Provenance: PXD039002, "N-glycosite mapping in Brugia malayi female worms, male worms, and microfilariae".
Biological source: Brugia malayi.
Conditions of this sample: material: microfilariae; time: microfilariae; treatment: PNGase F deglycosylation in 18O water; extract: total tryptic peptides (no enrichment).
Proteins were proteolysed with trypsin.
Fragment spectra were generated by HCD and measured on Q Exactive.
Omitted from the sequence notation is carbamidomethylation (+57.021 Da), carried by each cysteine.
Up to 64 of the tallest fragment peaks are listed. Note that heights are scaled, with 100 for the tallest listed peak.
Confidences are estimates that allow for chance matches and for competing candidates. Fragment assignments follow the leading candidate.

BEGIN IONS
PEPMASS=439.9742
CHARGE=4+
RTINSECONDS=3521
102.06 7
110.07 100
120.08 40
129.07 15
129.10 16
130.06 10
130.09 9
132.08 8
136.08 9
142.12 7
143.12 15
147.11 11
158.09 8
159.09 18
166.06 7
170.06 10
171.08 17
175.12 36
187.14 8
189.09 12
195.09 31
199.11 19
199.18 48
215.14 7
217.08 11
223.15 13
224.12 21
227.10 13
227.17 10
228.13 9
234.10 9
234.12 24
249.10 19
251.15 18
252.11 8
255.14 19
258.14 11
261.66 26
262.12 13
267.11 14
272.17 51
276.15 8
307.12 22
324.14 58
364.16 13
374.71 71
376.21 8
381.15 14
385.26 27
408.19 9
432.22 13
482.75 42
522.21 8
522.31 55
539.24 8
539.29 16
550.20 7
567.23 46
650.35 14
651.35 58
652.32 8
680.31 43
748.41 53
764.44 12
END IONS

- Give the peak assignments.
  {"y1 +R": 175.12, "y2 +P": 272.17, "y3 +L": 385.26, "y4 +H": 522.31, "y4^2": 261.66, "y5 +E": 651.35, "y6 +P": 748.41, "y6^2": 374.71, "y7^2 +D": 432.22, "y8^2 +T": 482.75, "y9^2 +I": 539.29, "b2 +WH": 324.14, "b5 +GGE": 567.23, "b6 +I": 680.31, "y1-NH3": 158.09, "y2-NH3": 255.14, "a5": 539.24, "a6": 652.32, "int IT-CO": 187.14, "int TD-CO": 189.09, "int HG": 195.09, "int PE-CO": 199.11, "int II-CO": 199.18, "int IT": 215.14, "int TD": 217.08, "int HL-CO": 223.15, "int PE": 227.10, "int II": 227.17, "int EH-H2O": 249.10, "int HL": 251.15, "int HGG": 252.11, "int EH": 267.11, "int PEH": 364.16, "int HGGE": 381.15, "immonium E": 102.06, "immonium H": 110.07, "immonium W": 159.09}

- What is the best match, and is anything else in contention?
  WHGGEIITDPEHLPR
Probability: 0.99

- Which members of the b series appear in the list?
  b2, b5 and b6.

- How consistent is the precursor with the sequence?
  The m/z calculates to 439.9746, so the error is -0.9 ppm.